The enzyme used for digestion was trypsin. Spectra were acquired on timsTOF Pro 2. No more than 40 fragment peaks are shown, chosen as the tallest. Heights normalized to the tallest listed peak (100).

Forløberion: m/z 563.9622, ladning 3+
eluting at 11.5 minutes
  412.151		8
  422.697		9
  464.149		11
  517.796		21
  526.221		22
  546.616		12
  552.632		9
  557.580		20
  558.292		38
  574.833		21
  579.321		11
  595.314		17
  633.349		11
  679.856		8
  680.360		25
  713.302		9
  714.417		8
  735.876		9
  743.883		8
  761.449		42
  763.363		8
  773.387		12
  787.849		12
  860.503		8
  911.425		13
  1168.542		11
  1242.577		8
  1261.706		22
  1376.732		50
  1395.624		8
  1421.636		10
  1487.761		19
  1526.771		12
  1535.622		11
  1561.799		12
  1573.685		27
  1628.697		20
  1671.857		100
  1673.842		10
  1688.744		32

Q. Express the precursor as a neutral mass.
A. 1688.865 Da. Working: subtract the proton mass 1.00728 from the m/z, then multiply by 3.

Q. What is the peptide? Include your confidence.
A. QGQDNLSSVKETQKK
Probability correct: 0.99

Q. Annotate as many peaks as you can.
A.
1376.73	y12
761.45	y6
558.29	parent-NH3+++
680.36	y12-NH3++
1261.71	y11
517.80	y9++
1487.76	y13-NH3
911.43	b9-H2O
1526.77	b14-NH3
1561.80	y14
1168.54	b11-H2O
633.35	y5
860.50	y7
679.86	y12-H2O++
743.88	y13-H2O++
412.15	b4-NH3

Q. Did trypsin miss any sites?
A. After K10 and K14; 2 in total.

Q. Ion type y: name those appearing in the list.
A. y5, y6, y7, y9, y11, y12 and y14.

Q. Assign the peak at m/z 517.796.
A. The signal at m/z 517.796 corresponds to y9++, namely the last 9 residues (SSVKETQKK), charge 2+.

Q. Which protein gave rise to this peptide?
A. Endoplasmic reticulum resident protein 29 (ERP29, P30040), residues 183 to 197.